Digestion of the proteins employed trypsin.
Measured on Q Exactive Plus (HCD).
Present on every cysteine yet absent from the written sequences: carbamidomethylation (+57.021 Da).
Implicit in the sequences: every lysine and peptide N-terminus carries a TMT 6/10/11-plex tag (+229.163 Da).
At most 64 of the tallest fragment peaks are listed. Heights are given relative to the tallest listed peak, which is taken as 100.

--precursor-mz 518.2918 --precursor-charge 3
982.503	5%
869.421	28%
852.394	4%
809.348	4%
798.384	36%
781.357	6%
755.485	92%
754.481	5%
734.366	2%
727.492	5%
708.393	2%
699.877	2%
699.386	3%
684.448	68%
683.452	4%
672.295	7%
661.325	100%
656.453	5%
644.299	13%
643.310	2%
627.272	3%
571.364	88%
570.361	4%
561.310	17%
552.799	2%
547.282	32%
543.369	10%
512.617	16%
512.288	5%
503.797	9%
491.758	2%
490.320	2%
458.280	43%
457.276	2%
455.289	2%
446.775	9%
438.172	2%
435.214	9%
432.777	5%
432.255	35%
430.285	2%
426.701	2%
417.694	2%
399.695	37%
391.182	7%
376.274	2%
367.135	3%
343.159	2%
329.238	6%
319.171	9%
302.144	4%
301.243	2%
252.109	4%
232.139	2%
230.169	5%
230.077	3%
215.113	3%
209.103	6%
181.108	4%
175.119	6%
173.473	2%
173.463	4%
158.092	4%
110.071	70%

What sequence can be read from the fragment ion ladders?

The precursor has m/z 518.2918 and charge 3+, which gives a neutral mass of 1551.854 Da.

The y ladder begins at 19.018 (water plus a proton) and is read from the C-terminus:
y1 175.119: +156.101 = R
y2 232.139: +57.020 = G
y3 319.171: +87.032 = S
y4 432.255: +113.084 = L/I
y5 547.282: +115.027 = D
y6 661.325: +114.043 = N
y7 798.384: +137.059 = H
y8 869.421: +71.037 = A
y9 982.503: +113.082 = L/I
MH+ minus the last y ion: 570.36 = a gap of unknown composition

b series (read from the N-terminus; start 1.007, a proton):
b1 329.238: +328.231 = V with the terminal +229.16
b2 458.280: +129.042 = E
b3 571.364: +113.084 = L/I
b4 684.448: +113.084 = L/I
b5 755.485: +71.037 = A

Spectrum assigned to VEIIAHNDLSGR (calc. 1551.857 Da). Caveat: nothing in these steps tells L from I.

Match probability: 0.99
Identified fragments:
m/z 175.119: y1 +R
m/z 232.139: y2 +G
m/z 319.171: y3 +S
m/z 432.255: y4 +L
m/z 547.282: y5 +D
m/z 661.325: y6 +N
m/z 798.384: y7 +H
m/z 399.695: y7 2+
m/z 869.421: y8 +A
m/z 435.214: y8 2+
m/z 982.503: y9 +I
m/z 491.758: y9 2+
m/z 329.238: b1 +V
m/z 458.280: b2 +E
m/z 571.364: b3 +I
m/z 684.448: b4 +I
m/z 755.485: b5 +A
m/z 446.775: b6 2+ +H
m/z 503.797: b7 2+ +N
m/z 561.310: b8 2+ +D
m/z 158.092: y1-NH3
m/z 215.113: y2-NH3
m/z 302.144: y3-NH3
m/z 643.310: y6-H2O
m/z 644.299: y6-NH3
m/z 781.357: y7-NH3
m/z 391.182: y7-NH3 2+
m/z 852.394: y8-NH3
m/z 426.701: y8-NH3 2+
m/z 552.799: b8-NH3 2+
m/z 301.243: a1
m/z 430.285: a2
m/z 543.369: a3
m/z 656.453: a4
m/z 727.492: a5
m/z 512.288: prec-H2O 3+
m/z 512.617: prec-NH3 3+
m/z 181.108: internal AH-CO
m/z 209.103: internal AH
m/z 230.077: internal ND
m/z 252.109: internal HN
m/z 343.159: internal NDL
m/z 367.135: internal HND
m/z 438.172: internal AHND
m/z 110.071: H immonium
m/z 230.169: tag ion